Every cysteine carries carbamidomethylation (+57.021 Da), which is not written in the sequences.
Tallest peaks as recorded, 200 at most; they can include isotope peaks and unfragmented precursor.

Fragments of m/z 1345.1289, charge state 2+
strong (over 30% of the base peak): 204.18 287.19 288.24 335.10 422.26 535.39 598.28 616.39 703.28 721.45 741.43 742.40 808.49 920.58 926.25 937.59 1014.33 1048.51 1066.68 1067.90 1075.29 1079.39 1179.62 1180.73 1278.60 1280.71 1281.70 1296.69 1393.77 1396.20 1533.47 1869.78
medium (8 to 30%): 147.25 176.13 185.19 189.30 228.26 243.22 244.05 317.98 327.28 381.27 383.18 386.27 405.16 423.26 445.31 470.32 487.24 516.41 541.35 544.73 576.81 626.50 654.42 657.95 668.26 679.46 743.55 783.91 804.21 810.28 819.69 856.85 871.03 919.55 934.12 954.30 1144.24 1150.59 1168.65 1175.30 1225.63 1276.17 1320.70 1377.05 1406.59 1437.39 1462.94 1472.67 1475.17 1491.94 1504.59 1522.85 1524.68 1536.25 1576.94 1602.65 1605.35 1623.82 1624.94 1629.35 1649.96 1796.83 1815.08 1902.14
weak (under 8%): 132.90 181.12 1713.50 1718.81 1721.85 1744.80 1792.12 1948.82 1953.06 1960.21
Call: SAQVTESTDFTELTNQESWLSSTK (confidence 0.99)
Modified residues: none
Precursor mass error: +1.1 ppm
Explained intensity: 43%
Bond coverage: 17 of 23
Measured neutral mass: 2688.243 Da
Stretches of unproven order: S1-Q3, T8-F10, N15-Q16, S22-T23
Labelled peaks: 147.25 -> y1+ +K | 335.10 -> y3+ +ST | 422.26 -> y4+ +S | 535.39 -> y5+ +L | 721.45 -> y6+ +W | 808.49 -> y7+ +S | 937.59 -> y8+ +E | 1179.62 -> y10+ +NQ | 1280.71 -> y11+ +T | 1393.77 -> y12+ +L | 1522.85 -> y13+ +E | 1623.82 -> y14+ +T | 287.19 -> b3+ +SAQ | 386.27 -> b4+ +V | 487.24 -> b5+ +T | 616.39 -> b6+ +E | 703.28 -> b7+ +S | 1066.68 -> b10+ +TDF | 1296.69 -> b12+ +TE | 470.32 -> b5-NH3+ | 598.28 -> b6-H2O+ | 1048.51 -> b10-H2O+ | 1150.59 -> b11-NH3+ | 1278.60 -> b12-H2O+ | 919.55 -> b9+ or y8-H2O+ | 423.26 -> y4+ isotope | 1180.73 -> y10+ isotope | 1281.70 -> y11+ isotope | 1624.94 -> y14+ isotope

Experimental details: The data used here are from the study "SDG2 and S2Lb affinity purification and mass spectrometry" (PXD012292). The sample derives from Arabidopsis thaliana. The sample: material: seedlings; time: 10 days old. Digestion enzyme: trypsin. Acquisition instrument: Orbitrap Fusion. Low-resolution MS/MS; allow 0.5 m/z on fragment masses.